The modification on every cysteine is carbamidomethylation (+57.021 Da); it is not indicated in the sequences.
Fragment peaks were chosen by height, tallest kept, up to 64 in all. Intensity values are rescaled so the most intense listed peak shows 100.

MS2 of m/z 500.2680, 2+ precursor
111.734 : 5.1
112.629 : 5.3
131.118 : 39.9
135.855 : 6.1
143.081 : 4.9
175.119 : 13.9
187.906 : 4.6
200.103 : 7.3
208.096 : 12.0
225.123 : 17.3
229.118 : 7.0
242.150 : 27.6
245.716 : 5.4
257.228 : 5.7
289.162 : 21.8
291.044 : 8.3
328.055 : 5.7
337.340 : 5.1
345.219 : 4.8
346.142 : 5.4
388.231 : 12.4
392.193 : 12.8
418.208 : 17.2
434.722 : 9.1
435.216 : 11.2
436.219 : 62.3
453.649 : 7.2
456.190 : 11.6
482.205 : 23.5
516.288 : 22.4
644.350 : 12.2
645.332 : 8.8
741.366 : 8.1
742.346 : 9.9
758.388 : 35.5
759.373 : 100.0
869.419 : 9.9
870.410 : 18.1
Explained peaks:
175.119	y1+
225.123	b2-NH3+
242.150	b2+
289.162	y2+
388.231	y3+
435.216	y7-NH3++
516.288	y4+
644.350	y5+
741.366	y6-NH3+
758.388	y6+
869.419	y7-NH3+
Best match: LQNQQVNR [99%]
Modifications: none; Elemental formula: C40H70N16O14; Theoretical neutral mass: 998.5257 Da; Bonds covered: 6 of 7; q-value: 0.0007; Neutral mass: 998.521 Da; Order taken from the database: L1-Q2

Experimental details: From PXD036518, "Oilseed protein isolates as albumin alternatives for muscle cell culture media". Sample conditions: organism: Brassica napus; material: rapeseed protein isolate; extract: alkaline extraction, acid precipitation, soluble at pH 7.2, ultrafiltration 3 kDa. The digest was prepared with trypsin. Tandem mass spectra were obtained on Orbitrap Exploris 480 by means of HCD fragmentation.